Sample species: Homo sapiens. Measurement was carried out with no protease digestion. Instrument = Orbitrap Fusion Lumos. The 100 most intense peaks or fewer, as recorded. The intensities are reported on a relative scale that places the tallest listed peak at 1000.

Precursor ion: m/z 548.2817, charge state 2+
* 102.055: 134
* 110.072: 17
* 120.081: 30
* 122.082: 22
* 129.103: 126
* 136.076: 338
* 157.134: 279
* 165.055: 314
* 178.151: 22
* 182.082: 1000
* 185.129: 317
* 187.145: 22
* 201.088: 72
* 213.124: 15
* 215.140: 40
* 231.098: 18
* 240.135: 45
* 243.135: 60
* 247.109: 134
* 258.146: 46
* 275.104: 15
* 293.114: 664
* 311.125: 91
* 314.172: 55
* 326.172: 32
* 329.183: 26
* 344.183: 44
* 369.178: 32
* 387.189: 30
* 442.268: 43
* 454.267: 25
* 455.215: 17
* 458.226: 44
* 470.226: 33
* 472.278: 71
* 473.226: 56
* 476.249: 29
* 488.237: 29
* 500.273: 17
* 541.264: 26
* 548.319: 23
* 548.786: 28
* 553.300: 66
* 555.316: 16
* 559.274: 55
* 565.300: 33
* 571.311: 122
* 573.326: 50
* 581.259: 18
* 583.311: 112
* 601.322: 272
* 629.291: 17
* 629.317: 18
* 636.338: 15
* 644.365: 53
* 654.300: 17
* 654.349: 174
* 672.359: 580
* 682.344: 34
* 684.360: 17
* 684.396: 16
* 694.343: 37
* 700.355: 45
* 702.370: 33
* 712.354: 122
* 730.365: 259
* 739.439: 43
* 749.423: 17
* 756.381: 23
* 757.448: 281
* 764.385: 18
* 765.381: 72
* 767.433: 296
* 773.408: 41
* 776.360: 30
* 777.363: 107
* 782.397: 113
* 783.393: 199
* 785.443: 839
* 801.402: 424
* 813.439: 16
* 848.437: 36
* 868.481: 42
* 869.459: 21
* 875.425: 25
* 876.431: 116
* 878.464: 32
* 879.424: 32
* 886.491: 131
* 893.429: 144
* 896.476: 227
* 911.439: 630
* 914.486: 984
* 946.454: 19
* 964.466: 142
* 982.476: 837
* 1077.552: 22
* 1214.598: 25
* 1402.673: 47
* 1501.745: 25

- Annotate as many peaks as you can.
  102.055 is immonium E | 136.076 is immonium Y | 157.134 is a2 | 182.082 is y1 | 185.129 is b2 | 187.145 is internal TL-CO | 201.088 is internal AE | 213.124 is b4-NH3 2+ | 215.140 is internal TL | 231.098 is internal ET | 240.135 is internal EK-H2O | 243.135 is internal LE | 258.146 is internal EK | 293.114 is y2-H2O | 311.125 is y2 | 314.172 is b3 | 326.172 is internal ETL-H2O | 329.183 is internal AEK | 344.183 is internal ETL | 369.178 is internal EKE-H2O | 387.189 is internal EKE | 442.268 is b4 | 458.226 is internal AEKE | 472.278 is internal KETL | 473.226 is internal ETLE | 488.237 is internal EKET | 553.300 is b5-H2O | 571.311 is b5 | 644.365 is a6 | 654.300 is y5 | 654.349 is b6-H2O | 672.359 is b6 | 757.448 is a7 | 764.385 is y6-H2O | 767.433 is b7-H2O | 782.397 is y6 | 785.443 is b7 | 886.491 is a8 | 893.429 is y7-H2O | 896.476 is b8-H2O | 911.439 is y7 | 914.486 is b8 | 964.466 is y8-H2O | 982.476 is y8

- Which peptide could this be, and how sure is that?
  IAEKETLEY - almost certain, 99%

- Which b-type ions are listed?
  b2, b3, b4, b5, b6, b7 and b8.

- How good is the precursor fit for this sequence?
  The calculated m/z is 548.2821, so the error is -0.6 ppm.

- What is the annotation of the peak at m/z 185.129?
  The ion observed at m/z 185.129 is b2. It represents the first 2 residues (IA), charge 1+.

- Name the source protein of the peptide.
  Dynein axonemal heavy chain 14 (DNAH14, Q0VDD8), residues 225 to 233.